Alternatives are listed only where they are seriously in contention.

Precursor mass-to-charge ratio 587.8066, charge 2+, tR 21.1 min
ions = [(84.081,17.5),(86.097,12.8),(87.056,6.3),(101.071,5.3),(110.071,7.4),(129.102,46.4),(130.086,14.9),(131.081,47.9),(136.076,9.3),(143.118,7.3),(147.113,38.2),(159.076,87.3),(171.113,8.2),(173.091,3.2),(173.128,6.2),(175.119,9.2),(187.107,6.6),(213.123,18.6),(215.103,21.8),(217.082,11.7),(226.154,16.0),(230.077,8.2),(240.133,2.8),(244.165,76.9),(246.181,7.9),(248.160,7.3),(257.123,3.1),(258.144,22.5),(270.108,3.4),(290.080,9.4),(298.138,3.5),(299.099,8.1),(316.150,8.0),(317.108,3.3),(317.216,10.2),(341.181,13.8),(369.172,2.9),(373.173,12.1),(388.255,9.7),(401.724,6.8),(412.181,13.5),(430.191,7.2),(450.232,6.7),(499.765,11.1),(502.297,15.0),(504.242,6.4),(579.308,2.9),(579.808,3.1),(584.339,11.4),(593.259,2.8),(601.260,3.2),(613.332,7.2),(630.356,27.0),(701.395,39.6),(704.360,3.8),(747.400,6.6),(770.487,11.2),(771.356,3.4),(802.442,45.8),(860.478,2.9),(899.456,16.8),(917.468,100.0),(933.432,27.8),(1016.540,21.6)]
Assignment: SAVDTAQNAAVK (prob. 0.99)
Modifications: none; Chemical formula: C48H83N15O19; Explained intensity: 69%; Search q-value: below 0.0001; From protein: phospholipase A1 (A0A7M7R0L6); Position in protein: 86-97; Observed mass: 1173.599 Da; Order not fixed by the main ion series: S1-A2
Identified fragments:
mz,ion
147.113,y1
246.181,y2
317.216,y3
388.255,y4
502.297,y5
630.356,y6
701.395,y7
802.442,y8
401.724,y8²⁺
917.468,y9
1016.540,y10
159.076,b2
258.144,b3
373.173,b4
129.102,y1-H2O
130.086,y1-NH3
613.332,y6-NH3
899.456,y9-H2O
450.232,y9-H2O²⁺
499.765,y10-H2O²⁺
240.133,b3-H2O
131.081,a2
143.118,AV-CO internal
171.113,AV internal
173.091,TA internal
187.107,VD-CO internal
215.103,VD internal
217.082,DT internal
257.123,NAA internal
298.138,VDT-H2O internal
316.150,VDT internal
84.081,imm. K-NH3
87.056,imm. N
101.071,imm. Q
Further peaks fit a co-eluting peptide: NDSLYPKDPK (2+, m/z 588.80): b2 230.077, y2 244.165, b3 317.108, b4 430.191, y5 584.339, b5 593.259, y6 747.400, b8 933.432

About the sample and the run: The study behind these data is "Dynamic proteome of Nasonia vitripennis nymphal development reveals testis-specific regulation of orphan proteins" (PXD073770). The sample is from Nasonia vitripennis. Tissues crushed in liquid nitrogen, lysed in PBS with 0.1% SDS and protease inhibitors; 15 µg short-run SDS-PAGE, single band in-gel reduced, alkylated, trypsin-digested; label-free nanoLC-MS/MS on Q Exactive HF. Proteins were proteolysed with trypsin. The data come from Q Exactive HF.